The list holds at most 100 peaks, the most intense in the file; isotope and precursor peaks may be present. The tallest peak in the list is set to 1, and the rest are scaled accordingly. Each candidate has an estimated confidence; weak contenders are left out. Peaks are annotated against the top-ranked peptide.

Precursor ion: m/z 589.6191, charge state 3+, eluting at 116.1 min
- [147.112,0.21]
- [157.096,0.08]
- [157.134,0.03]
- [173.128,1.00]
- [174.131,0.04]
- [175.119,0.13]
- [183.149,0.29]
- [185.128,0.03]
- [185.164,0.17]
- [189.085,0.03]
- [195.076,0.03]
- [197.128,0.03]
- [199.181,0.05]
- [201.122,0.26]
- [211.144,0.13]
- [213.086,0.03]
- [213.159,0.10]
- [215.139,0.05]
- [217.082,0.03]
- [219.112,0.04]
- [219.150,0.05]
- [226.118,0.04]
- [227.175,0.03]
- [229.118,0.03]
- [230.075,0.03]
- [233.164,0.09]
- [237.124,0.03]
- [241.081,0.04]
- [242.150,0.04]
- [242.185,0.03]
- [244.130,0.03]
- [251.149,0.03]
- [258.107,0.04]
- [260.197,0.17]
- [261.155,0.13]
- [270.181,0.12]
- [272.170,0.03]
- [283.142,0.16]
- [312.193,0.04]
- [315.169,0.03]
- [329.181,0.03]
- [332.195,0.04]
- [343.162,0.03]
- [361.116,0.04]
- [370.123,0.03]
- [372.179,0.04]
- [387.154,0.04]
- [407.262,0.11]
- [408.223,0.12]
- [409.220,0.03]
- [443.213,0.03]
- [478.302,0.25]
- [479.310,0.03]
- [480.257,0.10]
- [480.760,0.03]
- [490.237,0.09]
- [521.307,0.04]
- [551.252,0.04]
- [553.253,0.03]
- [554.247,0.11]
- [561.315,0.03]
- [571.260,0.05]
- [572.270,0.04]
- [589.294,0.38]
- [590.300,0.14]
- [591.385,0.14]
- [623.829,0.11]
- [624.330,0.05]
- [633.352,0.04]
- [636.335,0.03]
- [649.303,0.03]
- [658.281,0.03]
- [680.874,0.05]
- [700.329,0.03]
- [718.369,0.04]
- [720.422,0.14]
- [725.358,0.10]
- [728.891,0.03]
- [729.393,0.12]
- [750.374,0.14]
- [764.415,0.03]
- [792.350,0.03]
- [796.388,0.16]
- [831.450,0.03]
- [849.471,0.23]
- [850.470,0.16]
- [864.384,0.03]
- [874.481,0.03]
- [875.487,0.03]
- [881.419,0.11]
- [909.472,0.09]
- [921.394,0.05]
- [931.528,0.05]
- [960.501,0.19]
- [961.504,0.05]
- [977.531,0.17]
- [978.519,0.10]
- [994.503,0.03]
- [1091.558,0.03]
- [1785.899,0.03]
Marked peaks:
y1 +K 147.112
y2 +N 261.155
y3 +F 408.223
y4 +I 521.307
y5 +D 636.335
y6 +N 750.374
y7 +M 881.419
y8 +L 994.503
y9 +P 1091.558
b2 +VL 213.159
y2-NH3 244.130
y7-NH3 864.384
b5-H2O 571.260
b6-H2O 658.281
a2 185.164
Peptide: VLSEC(cam)SPLMNDIFNK (firm, 99%)
Modifications: carbamidomethylation on C5; Calculated monoisotopic mass: 1765.8379 Da; Error: -1.4 ppm; Share of listed intensity explained: 15%; Protein's organism: Homo sapiens; Order not shown by the fragments: V1-L2, S3-S6

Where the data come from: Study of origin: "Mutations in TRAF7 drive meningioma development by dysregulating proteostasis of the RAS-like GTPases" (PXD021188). organism=Homo sapiens. The sample was digested using trypsin. Instrument: Q Exactive HF.